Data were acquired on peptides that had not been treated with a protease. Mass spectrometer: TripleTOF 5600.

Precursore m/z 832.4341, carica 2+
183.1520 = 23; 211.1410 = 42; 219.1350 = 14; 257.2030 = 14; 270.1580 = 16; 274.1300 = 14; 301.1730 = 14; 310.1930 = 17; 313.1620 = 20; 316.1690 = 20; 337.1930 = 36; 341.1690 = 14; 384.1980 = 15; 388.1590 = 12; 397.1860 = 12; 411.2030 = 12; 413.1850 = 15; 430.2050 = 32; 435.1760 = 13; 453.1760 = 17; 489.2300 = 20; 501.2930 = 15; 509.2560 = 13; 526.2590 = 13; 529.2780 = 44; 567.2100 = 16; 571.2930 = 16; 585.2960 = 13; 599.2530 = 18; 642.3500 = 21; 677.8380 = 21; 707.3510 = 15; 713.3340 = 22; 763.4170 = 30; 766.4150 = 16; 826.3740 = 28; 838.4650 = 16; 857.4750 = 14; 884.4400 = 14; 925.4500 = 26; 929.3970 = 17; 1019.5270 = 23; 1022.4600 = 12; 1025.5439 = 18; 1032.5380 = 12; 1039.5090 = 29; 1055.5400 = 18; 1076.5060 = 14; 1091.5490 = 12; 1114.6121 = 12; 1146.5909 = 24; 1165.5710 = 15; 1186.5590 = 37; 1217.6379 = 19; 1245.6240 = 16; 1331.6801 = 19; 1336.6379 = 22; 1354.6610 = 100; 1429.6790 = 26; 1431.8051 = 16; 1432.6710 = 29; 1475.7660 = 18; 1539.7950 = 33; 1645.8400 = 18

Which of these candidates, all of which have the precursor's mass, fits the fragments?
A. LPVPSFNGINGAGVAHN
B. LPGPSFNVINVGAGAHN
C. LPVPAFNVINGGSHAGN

Which one? C, LPVPAFNVINGGSHAGN.

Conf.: 99%
Fragment assignments: 183.1520 is a(2), 211.1410 is b(2), 529.2780 is int PAFNV, 599.2530 is y(7), 677.8380 is y(14)++, 766.4150 is b(16)++, 826.3740 is y(9), 925.4500 is y(10), 1022.4600 is y(11)-NH3, 1039.5090 is y(11), 1186.5590 is y(12), 1336.6379 is y(14)-H2O, 1354.6610 is y(14)